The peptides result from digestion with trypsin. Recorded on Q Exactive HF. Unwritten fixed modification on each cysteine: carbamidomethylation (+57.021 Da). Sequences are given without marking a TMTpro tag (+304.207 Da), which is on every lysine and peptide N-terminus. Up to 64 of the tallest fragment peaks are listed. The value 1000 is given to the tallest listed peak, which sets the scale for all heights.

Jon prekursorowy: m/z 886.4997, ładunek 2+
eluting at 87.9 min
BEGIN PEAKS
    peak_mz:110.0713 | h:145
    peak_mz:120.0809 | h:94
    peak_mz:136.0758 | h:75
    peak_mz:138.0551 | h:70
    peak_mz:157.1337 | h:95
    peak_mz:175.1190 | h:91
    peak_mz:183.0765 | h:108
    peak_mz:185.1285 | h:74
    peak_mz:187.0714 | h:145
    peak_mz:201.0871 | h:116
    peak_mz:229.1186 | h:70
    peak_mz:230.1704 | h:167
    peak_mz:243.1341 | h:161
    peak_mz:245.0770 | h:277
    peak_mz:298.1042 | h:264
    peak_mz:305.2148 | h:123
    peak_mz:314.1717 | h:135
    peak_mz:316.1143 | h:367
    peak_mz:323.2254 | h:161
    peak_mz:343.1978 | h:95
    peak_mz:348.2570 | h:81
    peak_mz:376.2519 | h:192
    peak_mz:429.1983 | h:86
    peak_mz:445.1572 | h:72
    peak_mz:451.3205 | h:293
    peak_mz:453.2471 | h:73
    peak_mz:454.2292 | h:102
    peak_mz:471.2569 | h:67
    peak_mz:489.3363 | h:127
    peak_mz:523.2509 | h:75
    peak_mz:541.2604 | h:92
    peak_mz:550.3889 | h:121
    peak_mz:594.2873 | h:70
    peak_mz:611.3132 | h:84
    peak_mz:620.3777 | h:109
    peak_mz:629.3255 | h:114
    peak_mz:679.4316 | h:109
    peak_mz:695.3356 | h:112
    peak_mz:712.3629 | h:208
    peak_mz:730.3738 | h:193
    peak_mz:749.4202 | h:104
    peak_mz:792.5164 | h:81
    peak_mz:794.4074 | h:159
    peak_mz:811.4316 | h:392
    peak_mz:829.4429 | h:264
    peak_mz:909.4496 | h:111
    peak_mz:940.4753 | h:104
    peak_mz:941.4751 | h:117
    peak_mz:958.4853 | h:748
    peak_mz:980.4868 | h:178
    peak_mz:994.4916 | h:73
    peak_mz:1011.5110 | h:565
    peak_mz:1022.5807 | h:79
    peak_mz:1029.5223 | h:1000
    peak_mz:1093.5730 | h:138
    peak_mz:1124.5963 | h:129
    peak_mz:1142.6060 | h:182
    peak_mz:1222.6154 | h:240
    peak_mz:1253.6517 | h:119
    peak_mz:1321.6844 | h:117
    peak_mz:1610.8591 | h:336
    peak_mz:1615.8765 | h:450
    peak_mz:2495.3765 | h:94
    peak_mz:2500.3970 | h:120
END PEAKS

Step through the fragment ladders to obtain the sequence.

The precursor is at m/z 886.4997, its charge is 2+, and its neutral mass is 1770.985 Da.

The y-ion series, read from the C-terminus, with a start of 19.018 (water plus a proton):
y1 451.3205: +432.3027 = K(+304.21)
y2 550.3889: +99.0684 = V
y3 679.4316: +129.0427 = E
y4 792.5164: +113.0848 = L/I
The gap from the last y ion to the whole peptide (MH+) is 979.48, which corresponds to an unread stretch

b fragments, read from the N-terminus, starting with one proton (1.007):
b1 376.2519: +375.2446 = A with the terminal +304.21
b2 489.3363: +113.0844 = L/I
b3 620.3777: +131.0414 = M
b4 749.4202: +129.0425 = E
b5 909.4496: +160.0294 = C(+57.02)
b6 980.4868: +71.0372 = A
b7 1093.5730: +113.0862 = L/I
b8 1222.6154: +129.0424 = E
b9 1321.6844: +99.0690 = V
Step from the last b ion to MH+ less water: 432.30 = K(+304.21)

So the match is ALMECALEVK, and its mass works out to 1770.987 Da. Note that the steps do not separate L from I.

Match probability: 99%
What each peak is: whole tag = 305.2148, a1+ = 348.2570, b1+ = 376.2519, y1+ = 451.3205, b2+ = 489.3363, y2+ = 550.3889, b3+ = 620.3777, y3+ = 679.4316, b4+ = 749.4202, y4+ = 792.5164, b5+ = 909.4496, b6+ = 980.4868, b7+ = 1093.5730, b8+ = 1222.6154, b9+ = 1321.6844